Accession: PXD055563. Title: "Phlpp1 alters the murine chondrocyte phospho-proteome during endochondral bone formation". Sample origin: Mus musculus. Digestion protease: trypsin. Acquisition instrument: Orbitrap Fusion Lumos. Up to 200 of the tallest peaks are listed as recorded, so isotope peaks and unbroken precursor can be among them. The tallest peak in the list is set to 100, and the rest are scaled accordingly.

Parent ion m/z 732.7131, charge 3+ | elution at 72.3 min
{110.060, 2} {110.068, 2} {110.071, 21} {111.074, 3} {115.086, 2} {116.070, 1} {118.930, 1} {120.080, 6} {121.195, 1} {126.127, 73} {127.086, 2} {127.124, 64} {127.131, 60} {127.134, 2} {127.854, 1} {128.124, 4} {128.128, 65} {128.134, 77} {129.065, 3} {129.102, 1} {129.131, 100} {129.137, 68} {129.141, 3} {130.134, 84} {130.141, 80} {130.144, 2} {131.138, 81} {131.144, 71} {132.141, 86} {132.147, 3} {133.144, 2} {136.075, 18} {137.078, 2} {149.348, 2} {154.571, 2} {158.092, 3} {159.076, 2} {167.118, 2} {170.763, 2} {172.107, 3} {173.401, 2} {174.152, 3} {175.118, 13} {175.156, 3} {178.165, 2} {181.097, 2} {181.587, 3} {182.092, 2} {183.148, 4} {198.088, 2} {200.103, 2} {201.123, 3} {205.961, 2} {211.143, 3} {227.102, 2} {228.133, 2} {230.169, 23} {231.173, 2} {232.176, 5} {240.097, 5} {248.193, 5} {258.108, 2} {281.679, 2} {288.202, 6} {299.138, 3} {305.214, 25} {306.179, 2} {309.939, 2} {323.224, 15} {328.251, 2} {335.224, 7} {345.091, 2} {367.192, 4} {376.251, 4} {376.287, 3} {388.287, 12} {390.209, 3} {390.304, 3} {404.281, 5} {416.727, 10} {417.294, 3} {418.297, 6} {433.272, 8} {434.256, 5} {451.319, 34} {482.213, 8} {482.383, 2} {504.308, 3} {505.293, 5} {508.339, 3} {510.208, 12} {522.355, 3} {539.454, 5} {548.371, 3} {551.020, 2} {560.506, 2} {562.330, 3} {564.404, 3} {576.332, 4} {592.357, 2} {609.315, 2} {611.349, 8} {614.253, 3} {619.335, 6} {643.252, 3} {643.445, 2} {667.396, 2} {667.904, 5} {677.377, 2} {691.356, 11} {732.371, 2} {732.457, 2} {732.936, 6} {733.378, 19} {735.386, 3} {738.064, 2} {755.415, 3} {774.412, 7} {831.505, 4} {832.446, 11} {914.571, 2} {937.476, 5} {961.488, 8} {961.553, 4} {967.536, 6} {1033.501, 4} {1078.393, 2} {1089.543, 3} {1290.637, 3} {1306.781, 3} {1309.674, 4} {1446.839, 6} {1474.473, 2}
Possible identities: {"[TMTpro]-QADNVEQAVYYC[Carbamidomethyl]K[TMTpro]": 0.99}
PTMs: a TMTpro tag on the N-terminus, carbamidomethylation on C12 and a TMTpro tag on K13; Monoisotopic mass: 2195.1178 Da; Error: -0.1 ppm; Matched intensity: 72%; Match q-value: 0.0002; From protein: Activity-dependent neuroprotector homeobox protein (Adnp, Q9Z103); Location: 156-168; Species: Mus musculus; Measured neutral mass: 2195.117 Da
Fragment annotation:
126.127,tag reporter
127.124,tag reporter
127.131,tag reporter
127.134,tag reporter
128.124,tag reporter
128.128,tag reporter
128.134,tag reporter
129.131,tag reporter
129.137,tag reporter
129.141,tag reporter
130.134,tag reporter
130.141,tag reporter
130.144,tag reporter
131.138,tag reporter
131.144,tag reporter
132.141,tag reporter
132.147,tag reporter
133.144,tag reporter
136.075,Y immonium
137.078,Y immonium iso1
305.214,cleaved tag
306.179,y2^2
433.272,b1
451.319,y1
504.308,b2
611.349,y2
619.335,b3
774.412,y3
832.446,b5
937.476,y4
961.488,b6
1089.543,b7